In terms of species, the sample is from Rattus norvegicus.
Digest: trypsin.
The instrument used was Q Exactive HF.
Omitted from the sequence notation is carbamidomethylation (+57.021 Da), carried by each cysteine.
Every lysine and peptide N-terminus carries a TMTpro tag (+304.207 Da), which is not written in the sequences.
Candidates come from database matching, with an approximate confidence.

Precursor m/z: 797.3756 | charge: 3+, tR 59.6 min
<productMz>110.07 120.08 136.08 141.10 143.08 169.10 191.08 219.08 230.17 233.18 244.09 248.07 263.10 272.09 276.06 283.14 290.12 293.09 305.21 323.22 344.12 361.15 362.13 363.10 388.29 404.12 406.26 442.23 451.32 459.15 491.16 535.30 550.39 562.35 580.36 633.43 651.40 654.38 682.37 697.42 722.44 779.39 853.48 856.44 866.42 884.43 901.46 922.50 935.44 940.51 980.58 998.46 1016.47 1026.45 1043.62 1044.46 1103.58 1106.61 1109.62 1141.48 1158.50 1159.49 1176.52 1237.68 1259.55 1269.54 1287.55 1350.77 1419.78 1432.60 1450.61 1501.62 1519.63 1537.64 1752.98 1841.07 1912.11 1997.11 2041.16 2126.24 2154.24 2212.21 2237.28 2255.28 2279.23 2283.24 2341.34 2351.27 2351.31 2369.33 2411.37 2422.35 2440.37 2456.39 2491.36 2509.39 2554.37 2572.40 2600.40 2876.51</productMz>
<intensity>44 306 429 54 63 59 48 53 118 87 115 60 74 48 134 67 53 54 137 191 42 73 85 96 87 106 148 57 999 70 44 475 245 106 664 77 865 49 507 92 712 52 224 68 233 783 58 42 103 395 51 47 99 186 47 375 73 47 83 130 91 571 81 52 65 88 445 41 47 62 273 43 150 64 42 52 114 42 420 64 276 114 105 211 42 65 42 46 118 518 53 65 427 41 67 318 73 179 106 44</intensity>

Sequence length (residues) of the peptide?
15 residues.

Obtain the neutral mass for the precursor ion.
A neutral mass of 2389.105 Da follows from (m/z − 1.00728) × 3.

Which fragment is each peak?
451.32,y1 +K
580.36,y2 +E
651.40,y3 +A
722.44,y4 +A
853.48,y5 +M
940.51,y6 +S
1103.58,y7 +Y
406.26,b1 +T
535.30,b2 +E
682.37,b3 +F
884.43,b5 +DS
1044.46,b6 +C
1159.49,b7 +D
1287.55,b8 +Q
1450.61,b9 +Y
1537.64,b10 +S
562.35,y2-H2O
922.50,y6-H2O
779.39,b4-H2O
866.42,b5-H2O
1026.45,b6-H2O
1141.48,b7-H2O
1269.54,b8-H2O
1432.60,b9-H2O
1519.63,b10-H2O
654.38,a3
856.44,a5
1016.47,a6
1259.55,a8
143.08,AA internal
191.08,SM-CO internal
219.08,SM internal
244.09,DQ internal
248.07,SC internal
263.10,FD internal
276.06,CD internal
290.12,SMA internal
361.15,SMAA internal
363.10,DSC internal
404.12,CDQ internal
491.16,SCDQ internal
120.08,imm F
136.08,imm Y
305.21,tag ion

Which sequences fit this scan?
- TEFDSCDQYSMAAEK - near certain, 99%

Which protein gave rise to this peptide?
ARFGEF family member 3 (Arfgef3, A0A8I5ZMK5), residues 602 to 616 (shared; other genes: 1).

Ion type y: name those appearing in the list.
y1, y2, y3, y4, y5, y6 and y7.